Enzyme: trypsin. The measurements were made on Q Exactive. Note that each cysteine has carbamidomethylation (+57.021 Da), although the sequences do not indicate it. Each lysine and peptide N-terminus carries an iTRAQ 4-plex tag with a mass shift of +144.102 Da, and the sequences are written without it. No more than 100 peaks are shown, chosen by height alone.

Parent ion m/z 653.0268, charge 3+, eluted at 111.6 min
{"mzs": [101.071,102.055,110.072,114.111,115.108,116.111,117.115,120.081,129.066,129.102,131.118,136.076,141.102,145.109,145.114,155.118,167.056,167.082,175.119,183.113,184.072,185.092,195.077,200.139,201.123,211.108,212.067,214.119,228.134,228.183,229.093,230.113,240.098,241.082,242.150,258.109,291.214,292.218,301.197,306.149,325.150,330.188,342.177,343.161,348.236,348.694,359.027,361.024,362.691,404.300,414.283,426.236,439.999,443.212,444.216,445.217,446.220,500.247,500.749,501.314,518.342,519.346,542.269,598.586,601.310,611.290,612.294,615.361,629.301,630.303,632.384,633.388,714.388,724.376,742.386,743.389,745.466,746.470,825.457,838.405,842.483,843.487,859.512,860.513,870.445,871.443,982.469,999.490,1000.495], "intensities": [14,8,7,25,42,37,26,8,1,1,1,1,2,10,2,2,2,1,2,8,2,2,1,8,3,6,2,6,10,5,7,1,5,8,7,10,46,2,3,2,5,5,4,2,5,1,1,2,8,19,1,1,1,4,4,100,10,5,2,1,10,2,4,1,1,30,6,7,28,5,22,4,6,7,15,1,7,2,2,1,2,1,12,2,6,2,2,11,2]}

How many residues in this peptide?
Length: 15 residues.

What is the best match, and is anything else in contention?
ANDPSLQEVNLNNIK
Confidence: confident, 99%
Next best: none

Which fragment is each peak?
101.07 [Q immonium], 102.06 [E immonium], 114.11 [reporter ion], 115.11 [reporter ion], 116.11 [reporter ion], 117.12 [reporter ion], 145.11 [whole tag], 167.08 [int(PS-H2O)], 183.11 [int(SL-H2O)], 185.09 [int(PS)], 200.14 [int(NL-CO)], 201.12 [int(SL)], 214.12 [int(VN)], 228.13 [int(NL)], 229.09 [int(NN)], 230.11 [int(QE-CO)], 240.10 [int(QE-H2O)], 242.15 [int(LQ)], 258.11 [int(QE)], 291.21 [y1], 292.22 [y1 M+1], 325.15 [int(EVN-H2O)], 330.19 [b2], 342.18 [int(NLN)], 343.16 [int(EVN)], 404.30 [y2], 426.24 [int(PSLQ)], 445.22 [b3], 446.22 [b3 M+1], 501.31 [y3-NH3], 518.34 [y3], 519.35 [y3 M+1], 542.27 [b4], 601.31 [a5], 611.29 [b5-H2O], 612.29 [b5-H2O M+1], 615.36 [y4-NH3], 629.30 [b5], 630.30 [b5 M+1], 632.38 [y4], 633.39 [y4 M+1], 714.39 [a6], 724.38 [b6-H2O], 742.39 [b6], 743.39 [b6 M+1], 745.47 [y5], 746.47 [y5 M+1], 842.48 [y6-NH3], 843.49 [y6-NH3 M+1], 859.51 [y6], 860.51 [y6 M+1], 870.45 [b7], 871.44 [b7 M+1], 982.47 [b8-NH3], 999.49 [b8], 1000.50 [b8 M+1]

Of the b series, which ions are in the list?
b2, b3, b4, b5, b6, b7 and b8.

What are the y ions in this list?
y1, y2, y3, y4, y5 and y6.